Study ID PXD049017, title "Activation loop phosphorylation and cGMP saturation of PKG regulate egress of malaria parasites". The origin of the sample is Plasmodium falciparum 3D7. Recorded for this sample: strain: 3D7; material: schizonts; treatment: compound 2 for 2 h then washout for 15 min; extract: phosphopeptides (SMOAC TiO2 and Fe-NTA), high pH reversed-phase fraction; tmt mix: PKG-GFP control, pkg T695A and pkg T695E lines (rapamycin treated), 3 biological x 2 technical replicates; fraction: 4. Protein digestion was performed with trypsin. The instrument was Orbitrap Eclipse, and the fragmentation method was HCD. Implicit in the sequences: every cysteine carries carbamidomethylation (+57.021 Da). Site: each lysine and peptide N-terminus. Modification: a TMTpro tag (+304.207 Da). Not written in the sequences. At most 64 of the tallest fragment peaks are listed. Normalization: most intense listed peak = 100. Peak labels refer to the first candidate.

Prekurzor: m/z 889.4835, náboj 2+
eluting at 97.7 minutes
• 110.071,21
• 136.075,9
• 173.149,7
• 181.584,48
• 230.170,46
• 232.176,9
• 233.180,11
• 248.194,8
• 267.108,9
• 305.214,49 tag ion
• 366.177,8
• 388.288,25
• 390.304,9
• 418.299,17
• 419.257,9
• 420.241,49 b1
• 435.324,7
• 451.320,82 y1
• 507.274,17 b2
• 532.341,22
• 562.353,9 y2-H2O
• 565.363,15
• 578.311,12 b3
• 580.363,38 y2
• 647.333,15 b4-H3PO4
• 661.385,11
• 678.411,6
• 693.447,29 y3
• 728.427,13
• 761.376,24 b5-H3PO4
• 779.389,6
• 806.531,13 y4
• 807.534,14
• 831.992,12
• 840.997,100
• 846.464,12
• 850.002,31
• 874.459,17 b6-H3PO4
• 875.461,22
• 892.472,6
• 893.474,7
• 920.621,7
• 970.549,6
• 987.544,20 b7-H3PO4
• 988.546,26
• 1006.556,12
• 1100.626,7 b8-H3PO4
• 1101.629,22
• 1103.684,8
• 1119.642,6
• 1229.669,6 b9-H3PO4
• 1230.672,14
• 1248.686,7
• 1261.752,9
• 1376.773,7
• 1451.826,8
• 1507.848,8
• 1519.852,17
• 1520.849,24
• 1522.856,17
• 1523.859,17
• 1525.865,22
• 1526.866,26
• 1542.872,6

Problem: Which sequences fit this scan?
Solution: DSAS[+79.9663]NLLLEK (confident, 99%)